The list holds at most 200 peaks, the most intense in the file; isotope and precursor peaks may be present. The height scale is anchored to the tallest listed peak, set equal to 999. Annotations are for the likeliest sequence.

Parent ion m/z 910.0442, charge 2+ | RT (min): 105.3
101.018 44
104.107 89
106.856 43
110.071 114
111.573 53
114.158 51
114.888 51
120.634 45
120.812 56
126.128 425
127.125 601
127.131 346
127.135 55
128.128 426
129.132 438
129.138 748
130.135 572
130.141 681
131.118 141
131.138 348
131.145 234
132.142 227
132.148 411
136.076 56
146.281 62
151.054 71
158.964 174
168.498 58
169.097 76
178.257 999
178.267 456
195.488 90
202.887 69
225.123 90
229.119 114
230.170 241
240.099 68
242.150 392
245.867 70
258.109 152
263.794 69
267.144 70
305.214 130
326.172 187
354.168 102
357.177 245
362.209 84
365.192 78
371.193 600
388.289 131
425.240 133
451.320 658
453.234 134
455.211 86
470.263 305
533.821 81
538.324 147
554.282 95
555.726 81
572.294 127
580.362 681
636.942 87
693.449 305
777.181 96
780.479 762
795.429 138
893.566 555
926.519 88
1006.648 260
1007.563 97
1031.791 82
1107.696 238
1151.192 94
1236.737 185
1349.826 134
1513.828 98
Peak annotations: y1 (451.320); y2 (580.362); y3 (693.449); y4 (780.479); y5 (893.566); y6 (1006.648); y7 (1107.696); y8 (1236.737); y9 (1349.826); b2 (242.150); b3 (371.193); b4 (470.263); b8 (926.519); b2-17 (225.123); b3-17 (354.168); b4-17 (453.234); b7-18 (795.429); internal EV (229.119); internal QE-18 (240.099); internal QE (258.109); internal QEV (357.177); whole tag (305.214); reporter (126.128); reporter (127.125); reporter (127.131); reporter (127.135); reporter (128.128); reporter (129.132); reporter (129.138); reporter (130.135); reporter (130.141); reporter (131.138); reporter (131.145); reporter (132.142); reporter (132.148)
Candidate peptides:
#1 LQEVIETLLSLEK[+304.2071]	near certain
PTMs: a TMTpro tag on K13
Molecular formula: C76[13C]7H144N16[15N]2O26
Cleavages seen: 11 of 12
Protein match: 26S proteasome non-ATPase regulatory subunit 12 (Psmd12, Q9D8W5)
Protein positions: 40-52
Precursor neutral mass: 1818.074 Da
Order not fixed by the main ion series: L1-Q2

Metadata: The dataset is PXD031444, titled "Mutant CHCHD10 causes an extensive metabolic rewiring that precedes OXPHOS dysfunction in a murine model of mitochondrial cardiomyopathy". The sample derives from Mus musculus. The sample: material: heart. Digestion protease: trypsin. Mass spectrometer Orbitrap Fusion Lumos, fragmentation HCD.